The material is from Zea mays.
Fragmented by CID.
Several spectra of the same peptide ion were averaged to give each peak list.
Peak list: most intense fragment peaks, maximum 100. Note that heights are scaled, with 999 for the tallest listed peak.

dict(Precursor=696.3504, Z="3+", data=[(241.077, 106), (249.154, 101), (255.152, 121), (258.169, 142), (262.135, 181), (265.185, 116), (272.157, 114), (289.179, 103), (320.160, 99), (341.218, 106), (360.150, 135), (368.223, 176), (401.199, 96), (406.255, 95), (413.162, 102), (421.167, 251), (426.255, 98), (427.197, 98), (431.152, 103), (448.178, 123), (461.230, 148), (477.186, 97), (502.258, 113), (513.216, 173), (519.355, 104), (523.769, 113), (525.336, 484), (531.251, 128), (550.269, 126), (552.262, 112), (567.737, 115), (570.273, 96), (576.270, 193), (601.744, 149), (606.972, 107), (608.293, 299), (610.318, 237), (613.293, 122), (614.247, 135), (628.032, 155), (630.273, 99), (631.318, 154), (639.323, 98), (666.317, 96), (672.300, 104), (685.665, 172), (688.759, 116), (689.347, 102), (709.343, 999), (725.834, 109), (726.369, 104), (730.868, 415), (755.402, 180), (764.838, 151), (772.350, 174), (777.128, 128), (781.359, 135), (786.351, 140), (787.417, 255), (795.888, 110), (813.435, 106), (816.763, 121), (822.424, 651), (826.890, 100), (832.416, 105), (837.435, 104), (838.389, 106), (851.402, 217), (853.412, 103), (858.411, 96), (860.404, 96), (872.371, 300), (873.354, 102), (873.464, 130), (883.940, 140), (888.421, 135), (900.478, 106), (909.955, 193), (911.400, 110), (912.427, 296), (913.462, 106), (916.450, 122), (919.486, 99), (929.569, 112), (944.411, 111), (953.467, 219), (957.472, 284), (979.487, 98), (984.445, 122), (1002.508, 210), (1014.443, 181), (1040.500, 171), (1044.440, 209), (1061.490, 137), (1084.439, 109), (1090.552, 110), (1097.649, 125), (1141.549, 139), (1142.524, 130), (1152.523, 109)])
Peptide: AALVGLYQ(deam)ETSMLTFEGQK
Reliability: 0.99
Modifications: deamidation on Q8 | Cleavages seen: 9 of 18
Marked peaks: 341.22 [internal ALVG]; 461.23 [y4+]; 525.34 [b6+]; 608.29 [y5+]; 709.34 [y6+]; 822.42 [y7+]; 838.39 [y14++]; 953.47 [y8+]; 1040.50 [y9+]; 1141.55 [y10+]